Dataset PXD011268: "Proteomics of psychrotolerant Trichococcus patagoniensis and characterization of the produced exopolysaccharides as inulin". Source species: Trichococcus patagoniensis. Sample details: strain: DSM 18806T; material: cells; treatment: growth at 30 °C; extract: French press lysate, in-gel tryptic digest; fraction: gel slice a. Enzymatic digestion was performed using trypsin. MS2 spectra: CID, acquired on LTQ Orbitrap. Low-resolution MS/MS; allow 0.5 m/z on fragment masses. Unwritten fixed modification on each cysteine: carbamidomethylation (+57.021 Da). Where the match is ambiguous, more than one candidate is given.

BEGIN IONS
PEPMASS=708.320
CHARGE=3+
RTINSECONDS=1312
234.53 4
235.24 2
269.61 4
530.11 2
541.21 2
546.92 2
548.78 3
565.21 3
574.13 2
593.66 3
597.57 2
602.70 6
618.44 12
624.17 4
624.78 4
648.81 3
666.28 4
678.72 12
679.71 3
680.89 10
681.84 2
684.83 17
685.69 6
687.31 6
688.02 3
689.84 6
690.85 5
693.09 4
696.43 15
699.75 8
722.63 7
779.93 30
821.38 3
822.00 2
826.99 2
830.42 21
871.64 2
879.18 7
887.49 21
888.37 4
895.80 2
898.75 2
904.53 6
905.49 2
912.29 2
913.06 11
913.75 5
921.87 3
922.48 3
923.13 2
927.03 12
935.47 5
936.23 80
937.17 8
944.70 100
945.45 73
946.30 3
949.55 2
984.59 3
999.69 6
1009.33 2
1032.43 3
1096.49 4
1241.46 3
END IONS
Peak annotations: y11 at 1096.49; y11++ at 548.78; y13++ +AE at 648.81; y14++ +M(ox) at 722.63; y15++ +D at 779.93; y16++ +T at 830.42; y17++ +N at 887.49; y18++ +S(fo) at 944.70; y19+++ +Y at 684.83; b2 +AY at 235.24; b5 +S(fo)NT at 565.21; y19-H2O+++ at 678.72; b9-H2O at 1009.33
Sequence: AYS(fo)NTDM(ox)AEAIGQSVGHTAR
Match probability: 0.90
Modifications: formylation on S3 and oxidation on M7; Theoretical neutral mass: 2121.9385 Da; Matched intensity: 38%; Bond coverage: 8 of 19; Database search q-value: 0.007; Protein match: Pyruvate kinase (C8U37_10753, A0A2T5ILI6); Observed mass: 2121.938 Da